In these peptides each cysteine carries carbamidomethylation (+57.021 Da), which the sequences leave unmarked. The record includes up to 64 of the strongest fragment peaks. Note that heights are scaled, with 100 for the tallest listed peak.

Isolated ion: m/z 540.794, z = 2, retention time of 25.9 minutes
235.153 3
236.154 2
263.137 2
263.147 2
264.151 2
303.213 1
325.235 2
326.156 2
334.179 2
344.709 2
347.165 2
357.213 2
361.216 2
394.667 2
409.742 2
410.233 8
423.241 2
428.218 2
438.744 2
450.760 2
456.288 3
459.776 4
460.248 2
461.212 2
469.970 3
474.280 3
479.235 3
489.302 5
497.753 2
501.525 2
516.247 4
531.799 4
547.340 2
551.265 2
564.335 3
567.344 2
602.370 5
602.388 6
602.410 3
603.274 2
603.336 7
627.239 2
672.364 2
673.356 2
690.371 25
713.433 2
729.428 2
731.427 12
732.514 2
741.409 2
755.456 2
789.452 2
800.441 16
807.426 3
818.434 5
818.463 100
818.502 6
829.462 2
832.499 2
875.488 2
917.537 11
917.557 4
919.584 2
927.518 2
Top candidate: YVSELWRK
Reliability: 99%
Modifications: none; Formula: C51H77N13O13; Calculated mass: 1079.5764 Da; Share of listed intensity explained: 52%; Bond coverage: 6 of 7; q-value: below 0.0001; Precursor neutral mass: 1079.573 Da
Interpreted peaks: {"b2": 263.137, "y2": 303.213, "y5-18^2+": 357.213, "y7-17^2+": 450.760, "b4-18": 461.212, "y3": 489.302, "int SELW": 516.247, "prec-18^2+": 531.799, "y4": 602.370, "y5": 731.427, "y6-18": 800.441, "y6": 818.463, "y7": 917.537}

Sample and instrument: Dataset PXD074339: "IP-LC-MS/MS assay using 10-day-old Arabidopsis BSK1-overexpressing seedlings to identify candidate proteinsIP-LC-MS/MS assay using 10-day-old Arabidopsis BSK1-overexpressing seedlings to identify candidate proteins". Species of origin: Arabidopsis thaliana. Recorded for this sample: material: seedlings; time: 10 days; extract: anti-GFP immunoprecipitation. Digestion was done with trypsin. Acquisition details: instrument timsTOF Pro, fragmentation CID.